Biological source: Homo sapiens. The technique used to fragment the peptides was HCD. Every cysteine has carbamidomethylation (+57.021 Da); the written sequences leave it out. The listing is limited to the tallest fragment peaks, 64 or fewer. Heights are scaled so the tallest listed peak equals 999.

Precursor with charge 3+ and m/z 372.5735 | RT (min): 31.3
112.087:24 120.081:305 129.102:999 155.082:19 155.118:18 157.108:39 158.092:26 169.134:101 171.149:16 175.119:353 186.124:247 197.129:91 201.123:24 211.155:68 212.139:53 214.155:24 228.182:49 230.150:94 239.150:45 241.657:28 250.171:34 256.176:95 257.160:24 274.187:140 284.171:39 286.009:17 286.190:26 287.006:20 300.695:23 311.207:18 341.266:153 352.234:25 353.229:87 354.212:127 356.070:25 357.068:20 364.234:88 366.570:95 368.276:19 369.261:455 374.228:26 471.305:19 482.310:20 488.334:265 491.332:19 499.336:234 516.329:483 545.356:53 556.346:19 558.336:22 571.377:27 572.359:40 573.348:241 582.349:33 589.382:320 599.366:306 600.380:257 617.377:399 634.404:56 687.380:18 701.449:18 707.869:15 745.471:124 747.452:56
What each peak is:
y1 +R: 175.119
y2 +V: 274.187
y3^2+ +P: 186.124
y4 +K: 499.336
y4^2+: 250.171
y5 +T: 600.380
y5^2+: 300.695
y6 +F: 747.452
y6^2+: 374.228
b2 +RV: 256.176
b3 +I: 369.261
b4 +F: 516.329
b5 +T: 617.377
b6 +K: 745.471
b8^2+ +PV: 471.305
y1-18: 157.108
y1-17: 158.092
y2-17: 257.160
y3-18: 353.229
y3-17: 354.212
y4-17: 482.310
y4-17^2+: 241.657
b2-17: 239.150
b2-17^2+: 120.081
b3-17: 352.234
b5-18: 599.366
b6-18^2+: 364.234
a2: 228.182
a3: 341.266
a4: 488.334
a5: 589.382
precursor-18^3+: 366.570
internal PV-28: 169.134
internal PV: 197.129
internal TK-18: 212.139
internal TK: 230.150
Imm-R-17: 112.087
Peptide call: RVIFTKPVR
How sure: high, 99%
Alternative assignments: none in contention
Mods: none; Chemical formula: C52H90N16O11; Mass error: +1.0 ppm; Backbone bonds with an ion: 7 of 8; Taxon: Homo sapiens